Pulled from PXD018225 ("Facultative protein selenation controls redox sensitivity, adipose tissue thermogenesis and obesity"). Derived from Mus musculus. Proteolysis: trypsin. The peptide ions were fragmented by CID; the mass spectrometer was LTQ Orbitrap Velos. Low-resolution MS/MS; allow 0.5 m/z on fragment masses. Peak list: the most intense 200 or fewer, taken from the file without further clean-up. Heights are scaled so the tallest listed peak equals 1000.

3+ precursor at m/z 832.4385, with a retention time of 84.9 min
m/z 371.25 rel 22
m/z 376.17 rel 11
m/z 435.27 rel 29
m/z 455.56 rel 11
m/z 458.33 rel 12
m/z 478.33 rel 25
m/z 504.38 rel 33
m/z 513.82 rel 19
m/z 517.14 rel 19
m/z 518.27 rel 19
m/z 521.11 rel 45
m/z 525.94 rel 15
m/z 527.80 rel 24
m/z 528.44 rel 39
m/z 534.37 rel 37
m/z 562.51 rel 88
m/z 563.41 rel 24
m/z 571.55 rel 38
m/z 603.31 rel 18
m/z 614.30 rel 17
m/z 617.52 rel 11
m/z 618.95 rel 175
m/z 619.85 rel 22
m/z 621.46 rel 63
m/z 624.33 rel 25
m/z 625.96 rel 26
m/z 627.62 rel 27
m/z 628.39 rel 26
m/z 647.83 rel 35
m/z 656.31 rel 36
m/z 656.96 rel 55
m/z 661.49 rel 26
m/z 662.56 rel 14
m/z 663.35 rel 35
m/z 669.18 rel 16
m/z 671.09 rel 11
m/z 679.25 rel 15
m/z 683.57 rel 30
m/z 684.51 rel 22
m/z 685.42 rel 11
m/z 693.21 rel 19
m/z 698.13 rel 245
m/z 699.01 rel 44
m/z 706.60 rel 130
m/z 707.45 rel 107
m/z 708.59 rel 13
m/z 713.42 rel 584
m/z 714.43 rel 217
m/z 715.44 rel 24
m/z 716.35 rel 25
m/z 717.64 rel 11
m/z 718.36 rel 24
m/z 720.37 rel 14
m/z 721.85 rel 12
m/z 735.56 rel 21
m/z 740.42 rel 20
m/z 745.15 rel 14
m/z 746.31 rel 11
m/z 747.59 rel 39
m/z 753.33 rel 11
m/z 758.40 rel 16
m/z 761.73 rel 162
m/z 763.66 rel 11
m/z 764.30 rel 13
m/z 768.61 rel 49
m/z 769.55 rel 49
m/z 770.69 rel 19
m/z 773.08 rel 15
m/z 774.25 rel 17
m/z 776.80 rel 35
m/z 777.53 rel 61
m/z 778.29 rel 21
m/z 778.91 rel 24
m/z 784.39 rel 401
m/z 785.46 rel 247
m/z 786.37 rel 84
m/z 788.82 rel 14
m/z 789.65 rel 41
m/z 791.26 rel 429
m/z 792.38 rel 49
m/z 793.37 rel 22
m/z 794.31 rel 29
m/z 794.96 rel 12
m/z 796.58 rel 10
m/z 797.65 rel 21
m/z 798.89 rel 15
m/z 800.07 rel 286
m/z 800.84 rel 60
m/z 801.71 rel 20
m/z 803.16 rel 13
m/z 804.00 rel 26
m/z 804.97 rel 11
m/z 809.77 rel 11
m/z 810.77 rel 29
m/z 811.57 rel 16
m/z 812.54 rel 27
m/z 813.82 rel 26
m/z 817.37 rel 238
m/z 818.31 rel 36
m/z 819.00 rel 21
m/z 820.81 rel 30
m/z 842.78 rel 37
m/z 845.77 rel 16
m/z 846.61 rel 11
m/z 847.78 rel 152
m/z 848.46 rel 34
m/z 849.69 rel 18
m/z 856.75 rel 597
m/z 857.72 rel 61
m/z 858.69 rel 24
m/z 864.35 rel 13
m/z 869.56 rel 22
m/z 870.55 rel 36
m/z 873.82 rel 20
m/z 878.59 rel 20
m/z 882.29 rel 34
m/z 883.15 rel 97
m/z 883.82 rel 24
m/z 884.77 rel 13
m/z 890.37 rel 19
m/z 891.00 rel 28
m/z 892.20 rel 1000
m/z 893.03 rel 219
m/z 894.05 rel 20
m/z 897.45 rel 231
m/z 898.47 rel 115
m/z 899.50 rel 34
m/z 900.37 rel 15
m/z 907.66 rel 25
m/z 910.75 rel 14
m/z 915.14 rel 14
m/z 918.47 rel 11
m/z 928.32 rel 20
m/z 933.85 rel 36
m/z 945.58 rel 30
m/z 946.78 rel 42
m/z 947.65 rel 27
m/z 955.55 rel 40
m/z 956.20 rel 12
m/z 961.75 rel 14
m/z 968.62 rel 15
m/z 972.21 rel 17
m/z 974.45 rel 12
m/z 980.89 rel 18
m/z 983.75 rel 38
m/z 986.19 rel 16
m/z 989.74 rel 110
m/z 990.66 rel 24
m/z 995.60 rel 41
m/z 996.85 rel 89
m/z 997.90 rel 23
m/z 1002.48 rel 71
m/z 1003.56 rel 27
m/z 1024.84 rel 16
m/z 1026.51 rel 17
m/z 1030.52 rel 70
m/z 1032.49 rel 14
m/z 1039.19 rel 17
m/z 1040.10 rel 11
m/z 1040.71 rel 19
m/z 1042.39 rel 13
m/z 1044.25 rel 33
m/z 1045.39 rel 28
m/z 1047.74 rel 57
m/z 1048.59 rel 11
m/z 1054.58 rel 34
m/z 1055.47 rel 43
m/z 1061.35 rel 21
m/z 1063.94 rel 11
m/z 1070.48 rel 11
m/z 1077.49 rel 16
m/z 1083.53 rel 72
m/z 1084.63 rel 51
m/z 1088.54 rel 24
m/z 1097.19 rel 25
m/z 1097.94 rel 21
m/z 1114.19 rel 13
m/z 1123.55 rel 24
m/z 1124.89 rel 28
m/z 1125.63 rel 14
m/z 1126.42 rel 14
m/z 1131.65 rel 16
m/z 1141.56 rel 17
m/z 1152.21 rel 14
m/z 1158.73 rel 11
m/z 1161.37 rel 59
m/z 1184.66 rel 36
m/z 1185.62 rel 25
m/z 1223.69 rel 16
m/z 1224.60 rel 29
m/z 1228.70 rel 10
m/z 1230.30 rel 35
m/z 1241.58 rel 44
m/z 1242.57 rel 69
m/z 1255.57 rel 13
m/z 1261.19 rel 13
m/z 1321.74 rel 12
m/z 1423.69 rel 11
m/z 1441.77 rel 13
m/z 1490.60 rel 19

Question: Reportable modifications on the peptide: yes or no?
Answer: Yes, report a TMT 6/10/11-plex tag on the N-terminus.

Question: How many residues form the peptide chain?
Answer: It contains 20 residues.

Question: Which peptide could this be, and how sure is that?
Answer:
1. (tmt)-AWHSEDVSLGTWLAPVDVQR [99%]

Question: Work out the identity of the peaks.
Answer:
- b(14)²⁺, 892.20
- b(13)²⁺, 856.75
- y(6), 713.42
- y(7), 784.39
- b(12)²⁺, 800.07
- y(7) isotope, 785.46
- b(11)-H2O²⁺, 698.13
- y(8), 897.45
- y(6) isotope, 714.43
- b(9)-H2O²⁺, 618.95
- b(11)²⁺, 706.60
- y(8) isotope, 898.47
- b(16)²⁺, 989.74
- b(14)-H2O²⁺, 883.15
- y(9), 1083.53
- y(9) isotope, 1084.63
- y(11), 1241.58
- b(6), 955.55
- y(10), 1184.66
- b(7), 1054.58
- b(3), 624.33
- y(10) isotope, 1185.62

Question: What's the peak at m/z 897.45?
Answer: Peak at m/z 897.45, assigned y(8): the last 8 residues (LAPVDVQR), charge 1+.

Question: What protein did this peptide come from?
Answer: Beta-1,3-galactosyltransferase 6 (B3galt6, Q91Z92), residues 233 to 252.

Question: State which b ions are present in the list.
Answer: b3, b6, b7, b11, b12, b13, b14 and b16.